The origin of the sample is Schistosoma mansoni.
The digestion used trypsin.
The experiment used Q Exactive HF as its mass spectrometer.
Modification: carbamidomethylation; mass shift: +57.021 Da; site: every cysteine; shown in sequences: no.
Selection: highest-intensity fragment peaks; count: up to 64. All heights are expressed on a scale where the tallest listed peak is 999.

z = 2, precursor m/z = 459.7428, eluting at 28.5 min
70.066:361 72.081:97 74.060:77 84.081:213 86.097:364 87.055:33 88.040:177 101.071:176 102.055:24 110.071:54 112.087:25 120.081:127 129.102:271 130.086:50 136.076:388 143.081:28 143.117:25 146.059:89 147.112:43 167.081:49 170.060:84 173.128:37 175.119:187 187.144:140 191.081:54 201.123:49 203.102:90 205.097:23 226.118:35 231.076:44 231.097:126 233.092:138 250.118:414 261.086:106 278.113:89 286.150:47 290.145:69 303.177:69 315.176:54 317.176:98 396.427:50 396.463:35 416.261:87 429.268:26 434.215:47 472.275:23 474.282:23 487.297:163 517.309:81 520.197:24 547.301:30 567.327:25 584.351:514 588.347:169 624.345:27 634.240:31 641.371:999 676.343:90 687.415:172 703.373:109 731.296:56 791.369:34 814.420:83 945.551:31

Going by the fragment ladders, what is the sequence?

The precursor m/z of 459.7428 at charge 2+ translates to a neutral mass of 917.471 Da.

Reading the y ions from the C-terminus, with water plus a proton (19.018) as the start:
y1 175.119: +156.101 = R
y2 303.177: +128.058 = Q
y3 416.261: +113.084 = L/I
y4 487.297: +71.036 = A
y5 584.351: +97.054 = P
y6 641.371: +57.020 = G
What remains between the final y ion and the whole peptide (MH+)? 277.11 = a gap that fits N + Y (order open)

What the steps support is [gap 277.11]GPALQR; they leave the rest open. L stands for leucine or isoleucine, which have the same mass.

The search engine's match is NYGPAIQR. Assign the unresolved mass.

NY weighs 277.106, for the gap of 277.11.
Peptide mass: 917.472 Da (calculated).

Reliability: 0.99
Interpreted peaks: imm(P) = 70.066; imm(L/I) = 86.097; a1 = 87.055; imm(Q) = 101.071; imm(R-NH3) = 112.087; imm(Y) = 136.076; y1 = 175.119; GPA internal = 226.118; a2 = 250.118; b2-NH3 = 261.086; b2 = 278.113; y2-NH3 = 286.150; y2 = 303.177; y3 = 416.261; y4 = 487.297; y5-NH3 = 567.327; y5 = 584.351; y6-NH3 = 624.345; y6 = 641.371